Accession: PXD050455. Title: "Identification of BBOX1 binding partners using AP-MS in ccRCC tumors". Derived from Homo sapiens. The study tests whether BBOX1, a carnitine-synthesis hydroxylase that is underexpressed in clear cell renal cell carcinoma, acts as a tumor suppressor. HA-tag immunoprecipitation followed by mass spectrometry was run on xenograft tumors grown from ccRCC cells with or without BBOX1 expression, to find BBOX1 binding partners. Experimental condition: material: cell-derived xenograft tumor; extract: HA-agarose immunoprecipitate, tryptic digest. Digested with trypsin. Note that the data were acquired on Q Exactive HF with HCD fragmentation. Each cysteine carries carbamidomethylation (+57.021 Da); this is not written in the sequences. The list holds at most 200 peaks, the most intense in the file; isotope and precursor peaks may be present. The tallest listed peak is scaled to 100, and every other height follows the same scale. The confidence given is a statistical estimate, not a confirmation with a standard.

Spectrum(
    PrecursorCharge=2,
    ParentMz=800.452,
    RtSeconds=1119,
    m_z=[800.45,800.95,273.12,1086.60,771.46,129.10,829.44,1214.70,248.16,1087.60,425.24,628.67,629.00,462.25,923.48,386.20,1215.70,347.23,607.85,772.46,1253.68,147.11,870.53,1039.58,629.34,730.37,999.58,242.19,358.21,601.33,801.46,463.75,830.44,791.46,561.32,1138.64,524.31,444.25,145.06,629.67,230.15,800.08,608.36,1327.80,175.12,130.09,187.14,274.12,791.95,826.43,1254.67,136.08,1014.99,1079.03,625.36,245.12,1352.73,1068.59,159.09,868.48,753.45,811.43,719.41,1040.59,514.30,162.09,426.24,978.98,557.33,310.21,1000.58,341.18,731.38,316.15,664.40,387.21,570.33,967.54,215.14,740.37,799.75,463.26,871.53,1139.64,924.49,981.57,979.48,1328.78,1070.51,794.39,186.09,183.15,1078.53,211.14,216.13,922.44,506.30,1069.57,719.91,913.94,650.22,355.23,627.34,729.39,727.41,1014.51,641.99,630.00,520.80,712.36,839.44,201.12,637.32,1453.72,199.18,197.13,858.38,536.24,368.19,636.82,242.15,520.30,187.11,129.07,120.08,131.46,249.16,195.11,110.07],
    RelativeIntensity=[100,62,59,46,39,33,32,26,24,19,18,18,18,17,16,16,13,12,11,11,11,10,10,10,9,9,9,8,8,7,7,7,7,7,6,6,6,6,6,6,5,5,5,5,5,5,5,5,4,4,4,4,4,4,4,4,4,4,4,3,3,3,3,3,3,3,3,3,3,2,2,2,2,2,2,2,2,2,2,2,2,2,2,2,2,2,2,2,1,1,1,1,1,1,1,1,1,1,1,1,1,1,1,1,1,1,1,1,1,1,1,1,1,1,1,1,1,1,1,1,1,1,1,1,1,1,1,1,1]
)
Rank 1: SGQIKSEVPLVDVTK
Reliability: confident
Other candidates: nothing close
Calculated monoisotopic mass: 1598.8879 Da; Cleavages seen: 13 of 14; Precursor neutral mass: 1598.889 Da; Order not fixed by the main ion series: S1-G2
Identified fragments: 147.11: y1; 248.16: y2; 347.23: y3; 462.25: y4; 561.32: y5; 771.46: y7; 870.53: y8; 999.58: y9; 1086.60: y10; 1214.70: y11; 607.85: y11^2; 664.40: y12^2; 145.06: b2; 273.12: b3; 386.20: b4; 514.30: b5; 601.33: b6; 730.37: b7; 829.44: b8; 463.75: b9^2; 1039.58: b10; 520.30: b10^2; 1138.64: b11; 1253.68: b12; 627.34: b12^2; 129.10: y1-18; 130.09: y1-17; 230.15: y2-18; 444.25: y4-18; 753.45: y7-18; 1068.59: y10-18; 719.41: y13-18^2; 719.91: y13-17^2; 368.19: b4-18; 712.36: b7-18; 811.43: b8-18; 245.12: a3; 358.21: a4; 800.45: precursor^2; 183.15: internal-PL-28; 186.09: internal-GQ; 197.13: internal-VP; 201.12: internal-VT; 211.14: internal-PL; 216.13: internal-KS; 242.15: internal-QI; 242.19: internal-IK; 310.21: internal-VPL; 316.15: internal-SEV; 425.24: internal-PLVD; 524.31: internal-PLVDV; 625.36: internal-PLVDVT; 249.16: y2 M+1; 274.12: b3 M+1; 387.21: b4 M+1; 426.24: internal-PLVD M+1; 463.26: y4 M+1; 520.80: b10^2 M+1; 608.36: y11^2 M+1; 731.38: b7 M+1; 772.46: y7 M+1; 800.95: precursor^2 M+1; 830.44: b8 M+1; 871.53: y8 M+1; 1000.58: y9 M+1; 1087.60: y10 M+1; 1139.64: b11 M+1; 1215.70: y11 M+1